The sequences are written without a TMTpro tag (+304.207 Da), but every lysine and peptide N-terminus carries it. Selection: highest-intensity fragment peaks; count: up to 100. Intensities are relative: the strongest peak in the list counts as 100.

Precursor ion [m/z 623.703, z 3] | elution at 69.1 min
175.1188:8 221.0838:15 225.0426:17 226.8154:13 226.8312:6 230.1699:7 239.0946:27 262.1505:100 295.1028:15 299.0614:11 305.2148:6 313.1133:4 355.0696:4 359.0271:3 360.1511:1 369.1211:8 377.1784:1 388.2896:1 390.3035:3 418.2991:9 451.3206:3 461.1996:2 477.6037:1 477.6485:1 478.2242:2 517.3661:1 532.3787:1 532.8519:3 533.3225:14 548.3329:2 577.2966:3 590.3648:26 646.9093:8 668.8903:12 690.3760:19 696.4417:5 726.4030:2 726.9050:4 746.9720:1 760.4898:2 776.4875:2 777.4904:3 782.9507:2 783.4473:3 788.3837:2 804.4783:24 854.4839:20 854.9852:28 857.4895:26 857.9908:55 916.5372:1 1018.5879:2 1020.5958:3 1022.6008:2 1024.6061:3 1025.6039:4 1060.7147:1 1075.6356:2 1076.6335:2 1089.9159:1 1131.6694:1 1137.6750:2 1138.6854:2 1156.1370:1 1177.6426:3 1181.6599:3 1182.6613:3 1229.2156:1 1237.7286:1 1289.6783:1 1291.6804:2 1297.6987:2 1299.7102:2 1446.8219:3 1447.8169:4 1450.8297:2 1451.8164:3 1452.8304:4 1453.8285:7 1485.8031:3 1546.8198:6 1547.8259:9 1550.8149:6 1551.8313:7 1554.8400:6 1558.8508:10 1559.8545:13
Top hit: LDVKDIVTDSR
Confidence: confident, 99%
PTMs: only the fixed ones
Calculated mass: 1868.0864 Da
Observed mass: 1868.087 Da
Fragment matches: 262.1505 y_2; 590.3648 b_5^2; 804.4783 b_9^2; 690.3760 y_6; 533.3225 b_2; 668.8903 y_9^2; 418.2991 b_1; 175.1188 y_1; 646.9093 b_6^2; 305.2148 tag ion; 696.4417 b_7^2; 1452.8304 y_10 13C; 390.3035 a_1; 577.2966 y_5; 532.8519 b_4^2; 1451.8164 y_10; 478.2242 y_4; 726.4030 y_10^2; 760.4898 internal VKDI; 461.1996 y_4-NH3; 788.3837 y_7-NH3; 360.1511 y_3-NH3; 746.9720 b_8^2; 377.1784 y_3

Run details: Proteins were proteolysed with trypsin. Run on Orbitrap Fusion Lumos.